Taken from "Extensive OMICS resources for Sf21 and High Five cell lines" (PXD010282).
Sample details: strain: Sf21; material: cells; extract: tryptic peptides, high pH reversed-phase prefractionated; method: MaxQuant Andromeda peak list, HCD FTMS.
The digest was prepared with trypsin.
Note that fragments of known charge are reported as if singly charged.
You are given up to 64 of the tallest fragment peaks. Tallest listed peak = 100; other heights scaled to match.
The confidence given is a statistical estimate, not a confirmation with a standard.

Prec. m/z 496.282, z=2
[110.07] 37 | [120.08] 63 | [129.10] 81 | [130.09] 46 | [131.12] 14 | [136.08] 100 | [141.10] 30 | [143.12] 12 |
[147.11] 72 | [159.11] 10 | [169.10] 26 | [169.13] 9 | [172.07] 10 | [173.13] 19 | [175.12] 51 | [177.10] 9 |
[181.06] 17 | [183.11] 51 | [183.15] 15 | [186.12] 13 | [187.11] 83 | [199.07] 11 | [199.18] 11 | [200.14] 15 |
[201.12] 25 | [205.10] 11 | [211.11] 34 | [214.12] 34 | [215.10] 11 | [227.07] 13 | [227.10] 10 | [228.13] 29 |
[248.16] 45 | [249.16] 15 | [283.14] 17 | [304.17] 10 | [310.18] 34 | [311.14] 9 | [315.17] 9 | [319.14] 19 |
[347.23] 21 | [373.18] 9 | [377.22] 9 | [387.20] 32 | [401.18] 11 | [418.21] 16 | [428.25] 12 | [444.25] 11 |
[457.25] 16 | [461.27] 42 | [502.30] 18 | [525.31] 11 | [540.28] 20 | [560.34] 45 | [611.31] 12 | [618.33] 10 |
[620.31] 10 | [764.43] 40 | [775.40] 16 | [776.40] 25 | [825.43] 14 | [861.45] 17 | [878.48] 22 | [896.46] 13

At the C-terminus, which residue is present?
Lysine, symbol K.

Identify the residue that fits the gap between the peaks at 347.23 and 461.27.
Gap: 114.04 | Match: asparagine (N) | Residue mass: 114.04

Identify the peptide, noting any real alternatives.
LNGFVNVTK (99%)

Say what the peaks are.
120.08 immonium F | 129.10 y1-H2O | 130.09 y1-NH3 | 147.11 y1 | 200.14 a2 | 211.11 b2-NH3 | 228.13 b2 | 248.16 y2 | 304.17 int(GFV) | 315.17 int(NVT) | 319.14 int(NGF) | 347.23 y3 | 418.21 int(NGFV) | 444.25 y4-NH3 | 461.27 y4 | 560.34 y5 | 764.43 y7 | 861.45 y8-NH3